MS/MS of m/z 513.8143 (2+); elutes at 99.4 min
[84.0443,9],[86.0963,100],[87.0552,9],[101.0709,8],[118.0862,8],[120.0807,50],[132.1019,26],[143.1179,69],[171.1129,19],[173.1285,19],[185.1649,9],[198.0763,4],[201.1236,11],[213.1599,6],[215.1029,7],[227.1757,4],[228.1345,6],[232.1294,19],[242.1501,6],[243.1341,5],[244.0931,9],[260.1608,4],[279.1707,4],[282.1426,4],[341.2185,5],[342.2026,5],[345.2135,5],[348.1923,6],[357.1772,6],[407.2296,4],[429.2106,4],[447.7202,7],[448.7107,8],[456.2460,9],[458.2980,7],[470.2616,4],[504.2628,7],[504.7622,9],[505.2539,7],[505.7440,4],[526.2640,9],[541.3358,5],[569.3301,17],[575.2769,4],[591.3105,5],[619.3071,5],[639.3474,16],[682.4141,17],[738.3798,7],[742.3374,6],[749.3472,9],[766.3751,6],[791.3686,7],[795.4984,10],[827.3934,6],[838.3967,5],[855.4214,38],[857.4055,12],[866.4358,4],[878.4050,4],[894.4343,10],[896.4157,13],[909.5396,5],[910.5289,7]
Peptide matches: {"LVQDILLNV": "99%"}
Modifications: none | Chemical formula: C47H83N11O14 | Calculated mass: 1025.6121 Da | Precursor mass error: +1.9 ppm | Backbone bonds with an ion: 7 of 8 | Protein match: AFG2-interacting ribosome maturation factor (AIRIM, Q9NX04) | Location: 189-197 | Taxon: Homo sapiens | Neutral mass: 1025.614 Da
Identified fragments:
84.0443  Imm-Q-NH3
86.0963  Imm-L/I
87.0552  Imm-N
101.0709  Imm-Q
118.0862  y1
185.1649  a2
213.1599  b2
215.1029  y2-NH3
232.1294  y2
341.2185  b3
342.2026  int DIL
345.2135  y3
357.1772  int QDI
456.2460  b4
458.2980  y4
470.2616  int QDIL
541.3358  a5
569.3301  b5
682.4141  b6
795.4984  b7
909.5396  b8
Likely co-fragmented peptide: SLFASENFL, charge 2, m/z 514.26; its peaks: y1 132.1019, b2 201.1236, y2 279.1707, b3 348.1923, b7 749.3472, y7 827.3934, b8 896.4157

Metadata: The sample is from Homo sapiens. Experimental condition: run type: fraction series; strain: SK-N-MC expressing HLA-A*02:01; material: cells; health: Ewing sarcoma; treatment: interferon gamma; dose: 100 IU/mL; time: 24 h; extract: HLA class I peptides (bb7.2 immunoprecipitation); fraction: 2. Protease treatment was omitted before the peptides were measured. The fragmentation method was HCD, and the measurements were made on Orbitrap Fusion.